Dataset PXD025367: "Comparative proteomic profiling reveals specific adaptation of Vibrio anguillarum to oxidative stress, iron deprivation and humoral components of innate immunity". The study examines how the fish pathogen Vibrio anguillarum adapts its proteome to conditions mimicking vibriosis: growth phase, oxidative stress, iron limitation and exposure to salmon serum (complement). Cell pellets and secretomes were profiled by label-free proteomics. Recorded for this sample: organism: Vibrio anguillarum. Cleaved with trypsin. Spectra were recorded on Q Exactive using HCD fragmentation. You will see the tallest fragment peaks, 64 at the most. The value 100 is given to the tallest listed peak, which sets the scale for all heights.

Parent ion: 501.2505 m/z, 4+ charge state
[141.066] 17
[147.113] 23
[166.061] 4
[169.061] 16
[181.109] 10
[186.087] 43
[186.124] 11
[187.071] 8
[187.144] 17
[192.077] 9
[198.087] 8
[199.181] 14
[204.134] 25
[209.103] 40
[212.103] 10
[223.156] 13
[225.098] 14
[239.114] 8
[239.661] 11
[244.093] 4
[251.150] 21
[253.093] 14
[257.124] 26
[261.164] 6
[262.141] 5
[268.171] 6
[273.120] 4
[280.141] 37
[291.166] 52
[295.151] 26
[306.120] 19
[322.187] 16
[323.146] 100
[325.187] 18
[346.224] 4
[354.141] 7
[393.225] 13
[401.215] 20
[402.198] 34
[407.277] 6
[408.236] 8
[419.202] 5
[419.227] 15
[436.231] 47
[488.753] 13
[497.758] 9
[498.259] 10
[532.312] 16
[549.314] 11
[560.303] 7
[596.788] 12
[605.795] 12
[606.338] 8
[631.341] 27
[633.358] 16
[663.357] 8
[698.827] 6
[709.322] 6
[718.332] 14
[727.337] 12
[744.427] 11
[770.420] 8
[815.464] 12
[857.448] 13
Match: (carb)-AAHLLGGETDHSHTLQSGK (90%)
PTMs: carbamylation on the N-terminus
Precursor error: +3.2 ppm
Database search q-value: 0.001
Observed mass: 2000.973 Da
Order not shown by the fragments: A1-A2, T9-D10
What each peak is: 147.113 [y1]; 169.061 [GE-H2O internal]; 181.109 [AH-CO internal]; 186.087 [b2]; 186.124 [y2-H2O]; 187.071 [GE internal]; 204.134 [y2]; 209.103 [AH internal]; 223.156 [HL-CO internal]; 225.098 [HS internal]; 239.114 [HT internal]; 244.093 [GGE internal]; 251.150 [HL internal]; 253.093 [DH internal]; 273.120 [QSG internal]; 291.166 [y3]; 295.151 [a3]; 322.187 [AHL internal]; 323.146 [b3]; 354.141 [TDH internal]; 401.215 [y4-H2O]; 402.198 [y4-NH3]; 408.236 [a4]; 419.227 [y4]; 436.231 [b4]; 488.753 [y9-H2O(2+)]; 497.758 [y9(2+)]; 498.259 [y9(2+) 13C]; 532.312 [y5]; 549.314 [b5]; 596.788 [y11-H2O(2+)]; 605.795 [y11(2+)]; 606.338 [b6]; 633.358 [y6]; 663.357 [b7]; 698.827 [y13(2+)]; 718.332 [y14-H2O(2+)]; 727.337 [y14(2+)]; 770.420 [y7]; 857.448 [y8]